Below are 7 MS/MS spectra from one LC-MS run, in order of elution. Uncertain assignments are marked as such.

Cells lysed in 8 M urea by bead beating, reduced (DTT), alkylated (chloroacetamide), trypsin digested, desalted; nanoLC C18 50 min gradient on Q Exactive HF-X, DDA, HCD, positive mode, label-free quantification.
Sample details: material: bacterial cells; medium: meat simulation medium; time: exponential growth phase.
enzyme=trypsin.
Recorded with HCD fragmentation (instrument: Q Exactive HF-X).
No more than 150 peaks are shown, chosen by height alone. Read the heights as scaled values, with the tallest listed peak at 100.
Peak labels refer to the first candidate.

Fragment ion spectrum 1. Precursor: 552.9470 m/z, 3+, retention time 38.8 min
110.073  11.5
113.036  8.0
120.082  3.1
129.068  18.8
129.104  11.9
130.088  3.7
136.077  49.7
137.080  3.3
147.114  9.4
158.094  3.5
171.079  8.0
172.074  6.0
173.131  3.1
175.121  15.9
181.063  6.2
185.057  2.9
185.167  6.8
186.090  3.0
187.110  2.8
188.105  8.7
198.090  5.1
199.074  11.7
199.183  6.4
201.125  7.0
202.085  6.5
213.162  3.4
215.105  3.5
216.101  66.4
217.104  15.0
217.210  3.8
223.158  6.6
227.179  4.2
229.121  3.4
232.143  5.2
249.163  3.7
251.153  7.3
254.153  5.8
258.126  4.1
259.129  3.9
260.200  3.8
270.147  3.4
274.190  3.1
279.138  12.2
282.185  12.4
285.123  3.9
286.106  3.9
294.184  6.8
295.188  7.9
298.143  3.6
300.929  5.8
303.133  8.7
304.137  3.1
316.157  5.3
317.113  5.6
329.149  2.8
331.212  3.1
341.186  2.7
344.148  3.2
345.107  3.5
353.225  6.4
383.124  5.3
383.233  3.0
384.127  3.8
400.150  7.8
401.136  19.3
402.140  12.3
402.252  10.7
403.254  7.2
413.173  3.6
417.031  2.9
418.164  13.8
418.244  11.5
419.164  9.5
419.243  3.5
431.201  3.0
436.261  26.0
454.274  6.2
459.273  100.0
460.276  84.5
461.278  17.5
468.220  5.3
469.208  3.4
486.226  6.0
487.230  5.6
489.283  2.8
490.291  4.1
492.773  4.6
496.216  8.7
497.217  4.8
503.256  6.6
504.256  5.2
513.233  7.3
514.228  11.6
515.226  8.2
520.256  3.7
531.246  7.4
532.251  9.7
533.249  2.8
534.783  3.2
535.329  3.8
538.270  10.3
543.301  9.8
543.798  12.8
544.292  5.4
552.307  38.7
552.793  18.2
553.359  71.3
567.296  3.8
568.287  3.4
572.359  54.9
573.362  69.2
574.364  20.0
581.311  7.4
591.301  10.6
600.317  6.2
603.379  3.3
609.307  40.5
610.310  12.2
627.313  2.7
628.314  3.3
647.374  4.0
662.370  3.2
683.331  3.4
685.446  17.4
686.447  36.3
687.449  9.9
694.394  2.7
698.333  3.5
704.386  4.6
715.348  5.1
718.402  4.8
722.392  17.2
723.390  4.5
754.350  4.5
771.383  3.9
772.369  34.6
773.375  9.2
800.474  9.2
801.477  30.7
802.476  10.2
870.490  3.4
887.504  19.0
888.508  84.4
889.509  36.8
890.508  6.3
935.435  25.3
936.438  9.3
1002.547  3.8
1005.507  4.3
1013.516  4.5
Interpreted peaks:
110.073  imm(H)
136.077  imm(Y)
137.080  imm(Y) iso1
158.094  y1-NH3
175.121  y1
223.158  a2
232.143  y2
251.153  b2
331.212  y3
418.244  y4
419.243  y4 iso1
431.201  int IYGN[Ammonia-loss]
468.220  y9++
489.283  y5
520.256  b5-H2O
538.270  b5
581.311  a6
591.301  b6-H2O
600.317  y6-H2O
609.307  b6
610.310  b6 iso1
694.394  a7
704.386  b7-H2O
715.348  y7
722.392  b7
723.390  b7 iso1
772.369  y8
773.375  y8 iso1
935.435  y9
936.438  y9 iso1
Sequences that fit:
#1 HIDTAAIYGN[Ammonia-loss]EASVGR, probability 75%
#2 something unlisted, probability 25%

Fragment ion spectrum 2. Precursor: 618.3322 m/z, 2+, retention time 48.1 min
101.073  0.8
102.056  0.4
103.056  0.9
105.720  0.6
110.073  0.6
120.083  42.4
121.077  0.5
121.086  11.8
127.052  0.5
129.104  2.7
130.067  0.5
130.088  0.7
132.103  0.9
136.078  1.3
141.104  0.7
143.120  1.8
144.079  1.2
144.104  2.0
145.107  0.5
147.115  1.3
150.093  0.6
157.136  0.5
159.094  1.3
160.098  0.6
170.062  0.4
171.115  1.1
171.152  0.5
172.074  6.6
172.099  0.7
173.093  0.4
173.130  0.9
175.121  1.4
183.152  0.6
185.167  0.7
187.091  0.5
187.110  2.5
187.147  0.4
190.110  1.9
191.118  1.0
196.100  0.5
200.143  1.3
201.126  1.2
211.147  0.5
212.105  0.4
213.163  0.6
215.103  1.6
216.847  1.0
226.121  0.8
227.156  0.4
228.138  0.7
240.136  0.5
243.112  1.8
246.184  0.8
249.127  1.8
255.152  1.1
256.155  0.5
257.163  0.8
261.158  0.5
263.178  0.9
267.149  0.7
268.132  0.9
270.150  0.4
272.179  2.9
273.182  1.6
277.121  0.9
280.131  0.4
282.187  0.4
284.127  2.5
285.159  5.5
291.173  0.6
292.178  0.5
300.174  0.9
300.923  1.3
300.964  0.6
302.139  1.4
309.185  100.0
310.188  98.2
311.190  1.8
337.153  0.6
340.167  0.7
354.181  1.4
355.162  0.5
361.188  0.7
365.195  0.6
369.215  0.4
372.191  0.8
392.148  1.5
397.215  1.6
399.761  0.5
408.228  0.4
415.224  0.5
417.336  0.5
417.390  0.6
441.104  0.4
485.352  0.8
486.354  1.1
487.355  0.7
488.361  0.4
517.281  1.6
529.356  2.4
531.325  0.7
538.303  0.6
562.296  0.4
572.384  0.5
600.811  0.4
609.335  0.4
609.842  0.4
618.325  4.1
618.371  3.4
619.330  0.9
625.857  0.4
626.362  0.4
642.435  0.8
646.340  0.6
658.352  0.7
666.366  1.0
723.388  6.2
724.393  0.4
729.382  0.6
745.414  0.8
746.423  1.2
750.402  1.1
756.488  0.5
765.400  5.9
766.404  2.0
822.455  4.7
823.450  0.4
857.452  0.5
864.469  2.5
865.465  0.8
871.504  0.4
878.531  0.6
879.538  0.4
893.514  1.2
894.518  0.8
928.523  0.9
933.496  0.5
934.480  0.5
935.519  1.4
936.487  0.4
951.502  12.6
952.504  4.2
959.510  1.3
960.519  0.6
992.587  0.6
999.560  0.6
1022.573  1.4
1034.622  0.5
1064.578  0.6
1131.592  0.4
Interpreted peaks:
102.056  imm(E)
120.083  imm(F)
121.086  imm(F) iso1
144.079  a2
172.074  b2
175.121  y1
257.163  a3
267.149  b3-H2O
268.132  b3-NH3
285.159  b3
354.181  b4-H2O
355.162  b4-NH3
361.188  y3
372.191  b4
517.281  y5
765.400  y7
766.404  y7 iso1
864.469  y8
865.465  y8 iso1
933.496  y9-H2O
934.480  y9-NH3
951.502  y9
952.504  y9 iso1
1064.578  y10
Sequences that fit:
#1 NGISVFTGVGER, probability 99%

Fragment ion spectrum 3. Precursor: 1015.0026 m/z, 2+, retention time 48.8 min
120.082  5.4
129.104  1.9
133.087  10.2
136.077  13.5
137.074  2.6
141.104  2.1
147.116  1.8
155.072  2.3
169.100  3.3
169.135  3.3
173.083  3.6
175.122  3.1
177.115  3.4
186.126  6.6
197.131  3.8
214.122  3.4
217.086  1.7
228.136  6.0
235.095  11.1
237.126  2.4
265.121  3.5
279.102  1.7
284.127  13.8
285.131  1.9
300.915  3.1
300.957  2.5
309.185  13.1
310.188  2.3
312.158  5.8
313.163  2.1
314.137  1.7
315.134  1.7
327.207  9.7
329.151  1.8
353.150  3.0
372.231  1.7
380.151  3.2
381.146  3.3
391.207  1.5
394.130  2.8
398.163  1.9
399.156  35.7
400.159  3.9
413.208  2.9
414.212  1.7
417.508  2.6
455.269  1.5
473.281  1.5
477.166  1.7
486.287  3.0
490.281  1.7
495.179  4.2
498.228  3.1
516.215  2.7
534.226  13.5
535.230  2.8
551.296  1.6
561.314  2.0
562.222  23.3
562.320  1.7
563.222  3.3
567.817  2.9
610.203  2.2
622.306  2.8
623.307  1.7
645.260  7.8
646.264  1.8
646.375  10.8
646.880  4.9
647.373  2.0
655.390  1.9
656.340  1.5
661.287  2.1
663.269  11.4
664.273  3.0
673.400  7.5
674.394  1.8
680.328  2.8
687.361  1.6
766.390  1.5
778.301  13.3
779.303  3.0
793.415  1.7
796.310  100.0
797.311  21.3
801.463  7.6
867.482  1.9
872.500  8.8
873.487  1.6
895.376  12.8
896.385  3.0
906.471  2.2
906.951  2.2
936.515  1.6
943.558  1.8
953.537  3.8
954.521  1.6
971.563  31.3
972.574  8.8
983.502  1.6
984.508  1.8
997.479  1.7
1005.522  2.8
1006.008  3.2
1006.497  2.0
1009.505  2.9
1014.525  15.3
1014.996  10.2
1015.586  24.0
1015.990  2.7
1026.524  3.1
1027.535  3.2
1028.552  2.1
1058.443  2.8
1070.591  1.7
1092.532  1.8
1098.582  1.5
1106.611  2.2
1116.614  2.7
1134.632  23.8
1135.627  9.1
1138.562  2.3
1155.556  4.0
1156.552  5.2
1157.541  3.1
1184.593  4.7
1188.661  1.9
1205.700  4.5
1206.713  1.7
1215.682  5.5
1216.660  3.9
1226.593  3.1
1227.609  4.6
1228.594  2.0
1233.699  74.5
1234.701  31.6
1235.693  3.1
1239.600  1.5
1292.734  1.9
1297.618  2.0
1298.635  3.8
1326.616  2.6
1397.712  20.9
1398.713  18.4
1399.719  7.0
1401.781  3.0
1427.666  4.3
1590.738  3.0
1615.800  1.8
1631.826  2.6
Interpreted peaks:
136.077  imm(Y)
169.100  b2-NH3
169.135  int VP-CO
186.126  b2
197.131  int VP
217.086  y2-H2O
235.095  y2
237.126  int YT-CO
265.121  int YT
279.102  int DY
284.127  int PAD
285.131  int PAD iso1
372.231  b4
380.151  y3-H2O
394.130  int DDY
398.163  y3
399.156  int PADD
400.159  int PADD iso1
455.269  b5-H2O
473.281  b5
486.287  b10++
495.179  y4-H2O
562.222  int PADDY
563.222  int PADDY iso1
567.817  b11++
610.203  y5-H2O
655.390  b7-H2O
663.269  int PADDYT
664.273  int PADDYT iso1
673.400  b7
778.301  y7-H2O
779.303  y7-H2O iso1
796.310  y7
797.311  y7 iso1
801.463  b8
872.500  b9
895.376  y8
896.385  y8 iso1
953.537  b10-H2O
971.563  b10
972.574  b10 iso1
1006.008  precursor-H2O++
1006.497  precursor-NH3++
1014.996  precursor++
1058.443  y9
1116.614  b11-H2O
1134.632  b11
1135.627  b11 iso1
1205.700  a12
1206.713  a12 iso1
1215.682  b12-H2O
1216.660  b12-NH3
1233.699  b12
1234.701  b12 iso1
1401.781  b14
1631.826  b16
Sequences that fit:
#1 KGSVTSIQAVYVPADDYTD, probability 99%

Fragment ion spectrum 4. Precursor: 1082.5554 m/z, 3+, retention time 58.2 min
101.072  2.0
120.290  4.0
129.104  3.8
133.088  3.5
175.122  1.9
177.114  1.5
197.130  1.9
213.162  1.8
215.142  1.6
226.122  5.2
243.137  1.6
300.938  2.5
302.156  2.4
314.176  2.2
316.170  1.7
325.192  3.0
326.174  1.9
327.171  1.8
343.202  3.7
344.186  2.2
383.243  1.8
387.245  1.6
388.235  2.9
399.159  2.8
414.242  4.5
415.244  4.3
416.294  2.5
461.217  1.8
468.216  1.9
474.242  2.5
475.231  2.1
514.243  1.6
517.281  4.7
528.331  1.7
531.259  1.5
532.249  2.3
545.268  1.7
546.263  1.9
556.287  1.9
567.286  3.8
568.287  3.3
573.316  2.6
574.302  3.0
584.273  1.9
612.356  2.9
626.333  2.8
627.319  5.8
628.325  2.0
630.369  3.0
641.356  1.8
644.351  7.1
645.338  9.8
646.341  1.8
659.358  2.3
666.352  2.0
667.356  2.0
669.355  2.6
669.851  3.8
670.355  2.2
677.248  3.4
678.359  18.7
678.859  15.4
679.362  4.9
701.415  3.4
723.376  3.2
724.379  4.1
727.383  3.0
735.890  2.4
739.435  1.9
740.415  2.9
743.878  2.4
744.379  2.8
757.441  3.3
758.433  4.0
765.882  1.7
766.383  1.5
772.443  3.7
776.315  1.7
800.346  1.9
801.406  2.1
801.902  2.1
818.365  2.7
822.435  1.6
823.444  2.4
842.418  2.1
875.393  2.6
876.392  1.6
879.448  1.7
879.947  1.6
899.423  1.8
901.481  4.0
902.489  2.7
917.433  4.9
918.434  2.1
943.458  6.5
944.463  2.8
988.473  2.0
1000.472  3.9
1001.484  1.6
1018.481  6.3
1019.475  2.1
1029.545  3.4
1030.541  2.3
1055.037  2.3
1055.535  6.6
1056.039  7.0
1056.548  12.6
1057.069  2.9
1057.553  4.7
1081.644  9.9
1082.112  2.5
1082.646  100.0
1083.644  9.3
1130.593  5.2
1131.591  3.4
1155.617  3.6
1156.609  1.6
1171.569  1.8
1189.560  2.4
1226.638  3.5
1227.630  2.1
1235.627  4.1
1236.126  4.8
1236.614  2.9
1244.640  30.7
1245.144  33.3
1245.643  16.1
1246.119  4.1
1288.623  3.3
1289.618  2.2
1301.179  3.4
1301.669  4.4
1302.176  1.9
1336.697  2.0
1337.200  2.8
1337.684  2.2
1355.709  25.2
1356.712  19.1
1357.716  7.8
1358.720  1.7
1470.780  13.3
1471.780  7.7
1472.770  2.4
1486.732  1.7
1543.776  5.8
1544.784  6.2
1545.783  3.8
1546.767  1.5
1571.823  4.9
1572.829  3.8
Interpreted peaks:
101.072  imm(Q)
129.104  y1-H2O
197.130  b2-H2O
215.142  b2
302.156  int MVA
316.170  int PFA
325.192  b3-H2O
326.174  b3-NH3
343.202  b3
383.243  y3
415.244  int MVAI
474.242  b4
556.287  b5-NH3
573.316  b5
612.356  y5
626.333  b6-H2O
627.319  b6-NH3
628.325  b6-NH3 iso1
644.351  b6
678.359  y12-H2O++
678.859  y12-H2O++ iso1
679.362  y12-H2O++ iso2
727.383  y6
735.890  y13++
739.435  b7-H2O
740.415  b7-NH3
757.441  b7
842.418  y7
943.458  y8
944.463  y8 iso1
1056.548  y9
1057.553  y9 iso1
1155.617  y10
1226.638  y11
1235.627  y24-H2O++
1236.126  y24-H2O++ iso1
1244.640  y24++
1245.144  y24++ iso1
1245.643  y24++ iso2
1301.179  y25++
1301.669  y25++ iso1
1302.176  y25++ iso2
1336.697  y26++
1337.200  y26++ iso1
1355.709  y12-H2O
1356.712  y12-H2O iso1
1357.716  y12-H2O iso2
1358.720  y12-H2O iso3
1470.780  y13
1471.780  y13 iso1
1571.823  y14
1572.829  y14 iso1
Sequences that fit:
#1 LTQMVAIPTTSGTGSEVTPFAVITDDQTHVK as its M+1 isotope, probability 85%
#2 something unlisted, probability 15%

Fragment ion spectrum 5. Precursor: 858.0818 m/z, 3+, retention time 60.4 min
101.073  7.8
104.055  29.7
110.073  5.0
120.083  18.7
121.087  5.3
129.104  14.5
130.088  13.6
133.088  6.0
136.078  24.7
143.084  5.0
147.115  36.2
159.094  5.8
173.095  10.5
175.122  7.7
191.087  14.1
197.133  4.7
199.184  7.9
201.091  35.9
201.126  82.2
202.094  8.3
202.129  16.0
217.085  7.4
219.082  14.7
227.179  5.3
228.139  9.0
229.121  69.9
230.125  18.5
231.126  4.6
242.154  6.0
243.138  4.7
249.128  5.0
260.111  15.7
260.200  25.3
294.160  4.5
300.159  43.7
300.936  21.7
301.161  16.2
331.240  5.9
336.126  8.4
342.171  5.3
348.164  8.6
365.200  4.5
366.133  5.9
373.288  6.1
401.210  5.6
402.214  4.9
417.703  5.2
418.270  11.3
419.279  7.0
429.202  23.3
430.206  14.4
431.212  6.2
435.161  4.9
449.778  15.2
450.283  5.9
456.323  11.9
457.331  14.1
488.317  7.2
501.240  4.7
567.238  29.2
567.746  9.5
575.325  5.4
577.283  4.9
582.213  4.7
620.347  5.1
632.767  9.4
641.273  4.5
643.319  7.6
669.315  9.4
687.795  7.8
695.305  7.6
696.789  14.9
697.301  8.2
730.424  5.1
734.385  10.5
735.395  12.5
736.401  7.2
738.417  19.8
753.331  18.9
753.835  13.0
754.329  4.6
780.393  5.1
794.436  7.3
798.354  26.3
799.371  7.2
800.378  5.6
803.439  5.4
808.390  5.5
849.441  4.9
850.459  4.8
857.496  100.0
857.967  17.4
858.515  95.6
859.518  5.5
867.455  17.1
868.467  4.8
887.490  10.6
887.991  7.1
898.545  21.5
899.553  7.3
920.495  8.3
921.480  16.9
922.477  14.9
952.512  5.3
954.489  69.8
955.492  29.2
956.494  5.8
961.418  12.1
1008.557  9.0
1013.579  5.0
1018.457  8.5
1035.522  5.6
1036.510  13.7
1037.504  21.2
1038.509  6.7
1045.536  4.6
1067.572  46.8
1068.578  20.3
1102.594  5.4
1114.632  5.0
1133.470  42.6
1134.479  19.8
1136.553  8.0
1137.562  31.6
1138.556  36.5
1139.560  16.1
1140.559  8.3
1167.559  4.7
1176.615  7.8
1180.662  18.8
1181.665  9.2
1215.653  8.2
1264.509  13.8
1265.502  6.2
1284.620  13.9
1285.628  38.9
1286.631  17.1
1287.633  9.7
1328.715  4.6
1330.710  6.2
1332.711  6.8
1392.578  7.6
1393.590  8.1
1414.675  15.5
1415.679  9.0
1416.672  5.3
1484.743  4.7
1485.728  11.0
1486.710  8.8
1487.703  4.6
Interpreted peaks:
101.073  imm(Q)
104.055  imm(M)
110.073  imm(H)
129.104  y1-H2O
130.088  y1-NH3
136.078  imm(Y)
147.115  y1
260.200  y2
300.159  int GIE
301.161  int GIE iso1
366.133  int SYD
373.288  y3
488.317  y4
567.238  b10++
632.767  b11++
669.315  b6
696.789  b12++
738.417  y6
753.331  b13++
753.835  b13++ iso1
798.354  b7
849.441  y7-H2O
867.455  y7
954.489  y8
955.492  y8 iso1
956.494  y8 iso2
961.418  b8
1067.572  y9
1068.578  y9 iso1
1133.470  b10
1134.479  b10 iso1
1180.662  y10
1181.665  y10 iso1
1264.509  b11
1265.502  b11 iso1
1392.578  b12
1393.590  b12 iso1
Sequences that fit:
#1 M[Oxidation]VHN[Deamidated]GIEYGDMQLISESYDILK, probability 85%
#2 MVH[Oxidation]N[Deamidated]GIEYGDMQLISESYDILK, probability 10%
Localization is not certain.

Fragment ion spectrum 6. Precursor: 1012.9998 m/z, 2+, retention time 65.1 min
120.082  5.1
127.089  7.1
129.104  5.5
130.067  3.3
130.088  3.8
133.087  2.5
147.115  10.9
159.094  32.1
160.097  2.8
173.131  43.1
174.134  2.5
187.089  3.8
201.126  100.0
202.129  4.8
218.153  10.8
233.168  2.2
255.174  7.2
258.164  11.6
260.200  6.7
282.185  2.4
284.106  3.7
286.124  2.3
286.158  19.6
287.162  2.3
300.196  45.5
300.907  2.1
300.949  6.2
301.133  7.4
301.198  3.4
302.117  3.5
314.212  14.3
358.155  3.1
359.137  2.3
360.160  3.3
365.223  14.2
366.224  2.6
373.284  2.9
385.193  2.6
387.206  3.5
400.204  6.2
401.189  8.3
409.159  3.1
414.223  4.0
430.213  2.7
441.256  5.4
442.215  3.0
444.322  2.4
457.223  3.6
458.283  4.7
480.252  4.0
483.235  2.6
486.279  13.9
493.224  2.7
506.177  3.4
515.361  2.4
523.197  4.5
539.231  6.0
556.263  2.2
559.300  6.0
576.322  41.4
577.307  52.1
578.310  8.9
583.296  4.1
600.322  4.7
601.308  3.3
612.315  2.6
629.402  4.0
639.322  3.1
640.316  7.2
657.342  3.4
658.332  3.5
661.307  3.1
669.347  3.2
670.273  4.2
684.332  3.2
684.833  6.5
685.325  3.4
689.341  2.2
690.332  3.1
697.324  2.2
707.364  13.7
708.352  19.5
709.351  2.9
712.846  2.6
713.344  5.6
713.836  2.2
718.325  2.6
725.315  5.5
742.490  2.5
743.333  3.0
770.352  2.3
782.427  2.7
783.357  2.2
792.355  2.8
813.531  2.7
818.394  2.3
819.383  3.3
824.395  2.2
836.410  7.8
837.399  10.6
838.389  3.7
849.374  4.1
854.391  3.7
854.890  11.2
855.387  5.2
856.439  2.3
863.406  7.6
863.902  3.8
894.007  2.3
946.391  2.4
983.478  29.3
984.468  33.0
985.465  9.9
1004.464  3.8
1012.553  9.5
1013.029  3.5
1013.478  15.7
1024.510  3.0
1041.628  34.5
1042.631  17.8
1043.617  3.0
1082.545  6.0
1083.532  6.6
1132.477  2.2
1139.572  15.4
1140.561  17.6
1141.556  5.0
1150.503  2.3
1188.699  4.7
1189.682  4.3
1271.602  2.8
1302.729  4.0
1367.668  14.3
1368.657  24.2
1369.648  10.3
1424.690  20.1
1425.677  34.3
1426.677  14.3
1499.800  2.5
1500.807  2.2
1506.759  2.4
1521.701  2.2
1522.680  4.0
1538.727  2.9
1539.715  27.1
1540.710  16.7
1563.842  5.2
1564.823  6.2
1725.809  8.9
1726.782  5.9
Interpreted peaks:
120.082  imm(F)
129.104  y1-H2O
130.088  y1-NH3
147.115  y1
159.094  imm(W)
160.097  imm(W) iso1
173.131  a2
174.134  a2 iso1
201.126  b2
202.129  b2 iso1
218.153  y2
258.164  int VW-CO
282.185  b3-H2O
286.124  int GPM
286.158  int VW
287.162  int VW iso1
300.196  b3
301.133  int WN
358.155  int WNG
360.160  int PN[Deamidated]F
365.223  y3
366.224  y3 iso1
400.204  int VWN
457.223  int VWNG
458.283  a4
480.252  y4
486.279  b4
577.307  y5
578.310  y5 iso1
583.296  b5-NH3
600.322  b5
640.316  b6-NH3
657.342  b6
661.307  int PMGVFE
684.833  y12++
708.352  y6
709.351  y6 iso1
713.344  y13++
770.352  y14++
819.383  y7-H2O
837.399  y7
854.391  y15-H2O++
854.890  y15-NH3++
855.387  y15-NH3++ iso1
863.406  y15++
863.902  y15++ iso1
984.468  y8
985.465  y8 iso1
1024.510  b10-NH3
1083.532  y9
1140.561  y10
1141.556  y10 iso1
1271.602  y11
1368.657  y12
1369.648  y12 iso1
1425.677  y13
1426.677  y13 iso1
1521.701  y14-H2O
1522.680  y14-NH3
1539.715  y14
1540.710  y14 iso1
1725.809  y15
Sequences that fit:
#1 TVVWNGPMGVFEMPN[Deamidated]FAK, probability 98%

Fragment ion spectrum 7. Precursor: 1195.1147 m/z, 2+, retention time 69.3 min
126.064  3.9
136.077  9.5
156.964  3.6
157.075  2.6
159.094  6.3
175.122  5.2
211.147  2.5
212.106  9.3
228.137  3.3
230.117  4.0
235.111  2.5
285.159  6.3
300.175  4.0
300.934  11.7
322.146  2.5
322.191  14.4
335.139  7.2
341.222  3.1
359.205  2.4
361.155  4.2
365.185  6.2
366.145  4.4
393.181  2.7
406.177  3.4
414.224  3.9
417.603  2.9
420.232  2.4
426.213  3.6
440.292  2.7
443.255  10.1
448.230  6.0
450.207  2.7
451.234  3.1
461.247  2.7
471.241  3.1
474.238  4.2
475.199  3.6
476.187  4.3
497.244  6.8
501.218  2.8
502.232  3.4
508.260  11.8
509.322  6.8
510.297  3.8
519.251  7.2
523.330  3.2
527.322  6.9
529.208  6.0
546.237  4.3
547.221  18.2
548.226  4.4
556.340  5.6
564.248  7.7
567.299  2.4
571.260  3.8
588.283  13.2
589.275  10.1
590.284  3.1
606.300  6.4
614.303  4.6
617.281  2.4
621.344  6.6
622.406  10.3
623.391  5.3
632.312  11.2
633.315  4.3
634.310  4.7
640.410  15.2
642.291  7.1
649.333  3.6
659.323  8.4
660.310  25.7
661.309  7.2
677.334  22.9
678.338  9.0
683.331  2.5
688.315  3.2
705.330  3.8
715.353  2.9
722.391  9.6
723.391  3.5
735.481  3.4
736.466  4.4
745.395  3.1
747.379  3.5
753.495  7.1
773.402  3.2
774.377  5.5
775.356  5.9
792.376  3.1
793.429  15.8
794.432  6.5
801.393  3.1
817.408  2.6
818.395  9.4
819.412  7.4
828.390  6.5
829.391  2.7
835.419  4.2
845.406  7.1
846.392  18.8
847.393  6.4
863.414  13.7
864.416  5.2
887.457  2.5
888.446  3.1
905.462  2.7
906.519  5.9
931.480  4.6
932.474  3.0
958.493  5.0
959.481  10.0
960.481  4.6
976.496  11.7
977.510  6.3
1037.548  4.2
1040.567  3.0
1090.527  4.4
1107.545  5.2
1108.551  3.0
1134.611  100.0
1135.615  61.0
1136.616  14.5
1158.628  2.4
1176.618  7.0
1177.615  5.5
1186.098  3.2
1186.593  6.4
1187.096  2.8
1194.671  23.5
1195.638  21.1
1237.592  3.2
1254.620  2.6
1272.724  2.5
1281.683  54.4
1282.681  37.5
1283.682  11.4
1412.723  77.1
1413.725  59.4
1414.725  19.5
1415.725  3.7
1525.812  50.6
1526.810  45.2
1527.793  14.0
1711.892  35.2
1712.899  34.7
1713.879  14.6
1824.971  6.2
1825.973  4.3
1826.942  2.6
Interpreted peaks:
136.077  imm(Y)
159.094  imm(W)
175.122  y1
212.106  b3-H2O
228.137  int NL
230.117  b3
235.111  int AY
285.159  int GNL
300.175  int LW
322.146  int SAY
322.191  y2
335.139  int YGN
365.185  a4
393.181  b4
406.177  int AYGN
450.207  b5
451.234  y3
471.241  int GNLW
508.260  y4
546.237  b6-H2O
547.221  b6-NH3
548.226  b6-NH3 iso1
564.248  b6
621.344  y5
649.333  a7
659.323  b7-H2O
660.310  b7-NH3
661.309  b7-NH3 iso1
677.334  b7
678.338  b7 iso1
722.391  y6
723.391  y6 iso1
793.429  y7
794.432  y7 iso1
835.419  a8
845.406  b8-H2O
846.392  b8-NH3
847.393  b8-NH3 iso1
863.414  b8
864.416  b8 iso1
906.519  y8
958.493  b9-H2O
959.481  b9-NH3
960.481  b9-NH3 iso1
976.496  b9
1037.548  y9
1090.527  b10-NH3
1107.545  b10
1108.551  b10 iso1
1134.611  y10
1135.615  y10 iso1
1136.616  y10 iso2
1186.098  precursor-NH3++
1186.593  precursor-NH3++ iso1
1187.096  precursor-NH3++ iso2
1237.592  b11-NH3
1254.620  b11
1281.683  y11
1282.681  y11 iso1
1283.682  y11 iso2
1412.723  y12
1413.725  y12 iso1
1414.725  y12 iso2
1415.725  y12 iso3
1525.812  y13
1526.810  y13 iso1
1711.892  y14
1712.899  y14 iso1
1824.971  y15
1825.973  y15 iso1
Sequences that fit:
#1 ASAYGNLWIMFPMIATLGEFR as its M+1 isotope, probability 99%